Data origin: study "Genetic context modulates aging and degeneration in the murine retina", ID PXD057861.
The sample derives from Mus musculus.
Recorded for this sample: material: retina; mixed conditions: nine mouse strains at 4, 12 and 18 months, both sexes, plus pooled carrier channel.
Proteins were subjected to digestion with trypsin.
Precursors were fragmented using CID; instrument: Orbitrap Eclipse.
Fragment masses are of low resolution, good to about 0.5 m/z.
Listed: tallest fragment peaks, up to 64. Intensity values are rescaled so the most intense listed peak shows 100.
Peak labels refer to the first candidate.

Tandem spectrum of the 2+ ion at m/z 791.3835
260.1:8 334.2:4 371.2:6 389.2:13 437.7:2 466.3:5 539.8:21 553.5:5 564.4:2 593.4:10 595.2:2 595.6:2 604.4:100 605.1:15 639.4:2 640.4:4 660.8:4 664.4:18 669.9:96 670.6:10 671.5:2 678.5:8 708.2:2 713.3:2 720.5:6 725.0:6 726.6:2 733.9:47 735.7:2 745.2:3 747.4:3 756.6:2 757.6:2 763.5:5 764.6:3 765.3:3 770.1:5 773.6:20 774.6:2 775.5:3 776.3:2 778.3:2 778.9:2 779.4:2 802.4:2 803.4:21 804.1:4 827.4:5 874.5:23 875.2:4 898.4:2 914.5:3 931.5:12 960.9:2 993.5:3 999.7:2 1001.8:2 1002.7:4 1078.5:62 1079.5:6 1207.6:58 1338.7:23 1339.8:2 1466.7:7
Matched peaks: 553.5 b2, 640.4 b3, 708.2 y6, 775.5 a4, 803.4 b4, 874.5 b5, 914.5 b6-NH3, 931.5 b6, 1078.5 b7, 1079.5 b7 isotope, 1207.6 b8, 1338.7 b9, 1339.8 b9 isotope, 1466.7 b10
Top candidate: [+304.2071]-TFSYAGFEMQP
Estimated confidence: almost certain
Modified residues: a TMTpro tag on the N-terminus
Monoisotopic mass: 1580.7506 Da
Bonds covered: 9 of 10
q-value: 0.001
Source protein: T-complex protein 1 subunit eta (Cct7, P80313)
Neutral mass: 1580.752 Da
Specificity: one end was not made by the enzyme